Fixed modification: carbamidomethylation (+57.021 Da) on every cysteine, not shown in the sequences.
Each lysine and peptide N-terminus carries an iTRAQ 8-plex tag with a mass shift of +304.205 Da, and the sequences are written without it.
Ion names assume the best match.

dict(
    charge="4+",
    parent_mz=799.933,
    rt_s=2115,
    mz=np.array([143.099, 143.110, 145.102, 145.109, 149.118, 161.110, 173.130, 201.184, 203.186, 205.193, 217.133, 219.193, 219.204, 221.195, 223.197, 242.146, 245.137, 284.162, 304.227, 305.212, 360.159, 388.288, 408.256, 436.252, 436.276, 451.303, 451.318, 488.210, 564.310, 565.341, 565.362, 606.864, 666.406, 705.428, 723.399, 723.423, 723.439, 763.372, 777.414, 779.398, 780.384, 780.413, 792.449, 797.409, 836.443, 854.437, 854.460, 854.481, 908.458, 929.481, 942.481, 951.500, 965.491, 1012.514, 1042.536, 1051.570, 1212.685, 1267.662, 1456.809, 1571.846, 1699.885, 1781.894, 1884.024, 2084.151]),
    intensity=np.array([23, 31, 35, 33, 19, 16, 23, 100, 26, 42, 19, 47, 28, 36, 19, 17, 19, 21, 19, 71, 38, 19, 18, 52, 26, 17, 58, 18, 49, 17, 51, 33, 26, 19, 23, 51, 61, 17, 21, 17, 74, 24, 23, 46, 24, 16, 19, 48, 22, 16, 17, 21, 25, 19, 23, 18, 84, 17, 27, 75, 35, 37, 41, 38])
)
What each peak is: {"1212.685": "b5", "1571.846": "b8", "780.384": "b4", "305.212": "whole tag", "451.318": "y1", "436.252": "b1", "565.362": "y2", "723.423": "y4", "564.310": "b2", "854.481": "y5", "1699.885": "b9", "1456.809": "b7", "666.406": "y3", "965.491": "y6-17", "836.443": "y5-18", "792.449": "internal-DKPF", "1042.536": "b13-18^2", "777.414": "b8-18^2", "951.500": "b11^2", "705.428": "y4-18", "488.210": "internal-PFDQ", "408.256": "a1", "1051.570": "b13^2", "942.481": "b11-18^2", "763.372": "b4-17"}
Potential peptides:
1) MQTDKPFDQTTISLQMGTNK (99%)
PTMs: only the fixed ones; Molecular formula: C117[13C]21H230N35[15N]3O43S2; Matched intensity: 46%; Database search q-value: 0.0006; Taxon: Felis catus

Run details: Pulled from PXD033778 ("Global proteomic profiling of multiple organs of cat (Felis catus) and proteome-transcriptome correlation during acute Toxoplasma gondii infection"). The sample was obtained from Felis catus. Sample conditions: time: 7 days post-infection. The protease used was trypsin. MS/MS acquired on TripleTOF 5600.